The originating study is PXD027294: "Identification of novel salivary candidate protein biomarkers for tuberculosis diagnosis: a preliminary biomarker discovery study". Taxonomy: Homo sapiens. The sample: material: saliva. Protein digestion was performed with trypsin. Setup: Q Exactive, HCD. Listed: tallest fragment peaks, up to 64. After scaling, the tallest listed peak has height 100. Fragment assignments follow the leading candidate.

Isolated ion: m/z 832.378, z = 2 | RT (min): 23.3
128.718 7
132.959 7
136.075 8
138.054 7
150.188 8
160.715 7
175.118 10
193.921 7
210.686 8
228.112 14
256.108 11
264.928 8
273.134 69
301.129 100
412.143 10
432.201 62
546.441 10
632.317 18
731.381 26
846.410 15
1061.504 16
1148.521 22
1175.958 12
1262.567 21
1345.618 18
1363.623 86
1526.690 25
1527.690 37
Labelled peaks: 175.12 y1 +R | 432.20 y3 +PC(cam) | 632.32 y5 +TV | 731.38 y6 +V | 846.41 y7 +D | 1061.50 y9 +SQ | 1262.57 y11 +NS | 1363.62 y12 +T | 1526.69 y13 +Y | 301.13 b2 +HY | 1345.62 y12-H2O | 273.13 a2 | 136.08 Imm-Y | 1527.69 y13 isotope
Plausible peptides:
1. HYTNSSQDVTVPC(cam)R (99%)
Mods: carbamidomethylation on C13 | Formula: C68H106N22O25S | Calculated monoisotopic mass: 1662.7420 Da | Bonds covered: 9 of 13 | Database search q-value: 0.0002 | Observed mass: 1662.741 Da | Order not fixed by the main ion series: N4-S5, S6-Q7, T10-V11, P12-C13